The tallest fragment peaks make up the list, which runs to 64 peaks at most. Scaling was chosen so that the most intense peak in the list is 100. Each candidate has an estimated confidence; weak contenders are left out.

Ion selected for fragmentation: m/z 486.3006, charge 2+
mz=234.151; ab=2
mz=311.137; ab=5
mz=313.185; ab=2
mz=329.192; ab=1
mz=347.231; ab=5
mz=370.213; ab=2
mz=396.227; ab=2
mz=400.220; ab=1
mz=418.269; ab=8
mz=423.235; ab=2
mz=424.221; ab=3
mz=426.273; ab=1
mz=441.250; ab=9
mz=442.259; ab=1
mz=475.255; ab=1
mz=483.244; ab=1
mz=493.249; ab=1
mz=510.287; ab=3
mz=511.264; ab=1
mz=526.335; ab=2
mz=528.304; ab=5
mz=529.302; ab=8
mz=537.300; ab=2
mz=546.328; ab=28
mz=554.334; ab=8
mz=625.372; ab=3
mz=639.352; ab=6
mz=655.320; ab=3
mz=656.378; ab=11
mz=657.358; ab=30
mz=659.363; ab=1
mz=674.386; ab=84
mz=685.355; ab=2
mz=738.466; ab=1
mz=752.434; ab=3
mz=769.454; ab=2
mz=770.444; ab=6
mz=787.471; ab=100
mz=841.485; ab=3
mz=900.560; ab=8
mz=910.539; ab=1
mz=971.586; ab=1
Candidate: ALIQQAISK
Assignment confidence: 99%
Modifications: none
Calculated monoisotopic mass: 970.5811 Da
Share of listed intensity explained: 85%
Backbone bonds with an ion: 6 of 8
Precursor neutral mass: 970.587 Da
Residues whose order the peaks leave open: I7-K9
Ion assignments:
347.231 → y3
418.269 → y4
546.328 → y5
674.386 → y6
787.471 → y7
900.560 → y8
426.273 → b4
554.334 → b5
625.372 → b6
529.302 → y5-NH3
656.378 → y6-H2O
657.358 → y6-NH3
769.454 → y7-H2O
770.444 → y7-NH3
526.335 → a5
370.213 → int. IQQ
400.220 → int. QAIS
441.250 → int. IQQA

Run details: Source organism: Phytophthora nicotianae. Sample conditions: material: zoospore flagella membrane fraction; time: zoospore stage; medium: V8 liquid medium, then 2% water agar for 7 days, zoospores released in water; extract: membrane-enriched (Mem-PER), SDS-PAGE gel band in-gel tryptic digest. Proteolysis was carried out with trypsin. Instrument used: timsTOF Pro.